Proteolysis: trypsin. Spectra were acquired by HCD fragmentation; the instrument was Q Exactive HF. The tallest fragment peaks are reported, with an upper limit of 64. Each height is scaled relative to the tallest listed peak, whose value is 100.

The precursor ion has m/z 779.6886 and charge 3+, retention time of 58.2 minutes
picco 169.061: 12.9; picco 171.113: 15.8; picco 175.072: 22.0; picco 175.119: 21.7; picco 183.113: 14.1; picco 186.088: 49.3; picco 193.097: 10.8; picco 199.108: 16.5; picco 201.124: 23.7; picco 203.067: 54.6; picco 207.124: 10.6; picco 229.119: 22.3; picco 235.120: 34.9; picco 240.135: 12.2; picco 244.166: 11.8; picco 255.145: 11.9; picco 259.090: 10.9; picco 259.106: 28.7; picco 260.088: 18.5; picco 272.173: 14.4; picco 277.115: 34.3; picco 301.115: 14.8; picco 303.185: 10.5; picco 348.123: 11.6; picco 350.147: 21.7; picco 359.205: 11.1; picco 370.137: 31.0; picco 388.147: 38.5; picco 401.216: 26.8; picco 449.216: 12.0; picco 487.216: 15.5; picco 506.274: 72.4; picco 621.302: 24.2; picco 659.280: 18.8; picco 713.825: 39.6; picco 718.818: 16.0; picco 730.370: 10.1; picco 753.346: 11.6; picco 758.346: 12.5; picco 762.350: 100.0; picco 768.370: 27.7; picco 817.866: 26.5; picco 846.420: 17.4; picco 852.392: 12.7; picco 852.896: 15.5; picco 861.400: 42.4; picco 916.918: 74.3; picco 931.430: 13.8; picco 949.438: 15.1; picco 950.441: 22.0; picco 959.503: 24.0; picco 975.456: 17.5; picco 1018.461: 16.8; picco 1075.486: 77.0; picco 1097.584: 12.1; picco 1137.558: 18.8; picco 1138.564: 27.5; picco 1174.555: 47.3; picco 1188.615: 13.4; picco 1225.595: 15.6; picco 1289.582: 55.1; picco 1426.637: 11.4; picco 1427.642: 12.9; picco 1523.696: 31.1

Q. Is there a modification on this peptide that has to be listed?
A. None to report.

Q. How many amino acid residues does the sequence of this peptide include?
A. Its length is 21 residues.

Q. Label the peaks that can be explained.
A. 175.119 is y1 +R; 272.173 is y2 +P; 359.205 is y3 +S; 506.274 is y4 +F; 621.302 is y5 +D; 768.370 is y6 +F; 931.430 is y7 +Y; 1018.461 is y8 +S; 1075.486 is y9 +G; 1174.555 is y10 +V; 1289.582 is y11 +D; 1426.637 is y12 +H; 713.825 is y12 2+; 1523.696 is y13 +P; 762.350 is y13 2+; 861.400 is y15 2+ +PT; 975.456 is y17 2+ +VE; 203.067 is b2 +SD; 260.088 is b3 +G; 388.147 is b4 +Q; 487.216 is b5 +V; 255.145 is y2-NH3; 753.346 is y13-H2O 2+; 852.392 is y15-H2O 2+; 916.918 is y16-H2O 2+; 370.137 is b4-H2O; 175.072 is a2; 171.113 is PT-CO internal; 186.088 is GQ internal; 199.108 is PT internal; 201.124 is VE-CO internal; 207.124 is PH-CO internal; 229.119 is VE internal; 235.120 is PH internal; 301.115 is DGQ internal; 350.147 is PHD internal; 449.216 is PHDV internal; 852.896 is y15-H2O 2+ iso1; 1427.642 is y12 iso1

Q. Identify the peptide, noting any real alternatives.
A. SDGQVEPTPHDVGSYFDFSPR (confidence 99%)

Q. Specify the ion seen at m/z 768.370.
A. The peak at m/z 768.370 is the ion y6, which here means the last 6 residues (FDFSPR), charge 1+.

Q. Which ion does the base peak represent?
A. Ion: y13 2+. m/z: 762.350. Corresponds to the last 13 residues (PHDVGSYFDFSPR), charge 2+.

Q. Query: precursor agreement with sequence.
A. From the calculated m/z, 779.6855, an error of +4.0 ppm follows.

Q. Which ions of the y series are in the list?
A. y1, y2, y3, y4, y5, y6, y7, y8, y9, y10, y11, y12, y13, y15 and y17.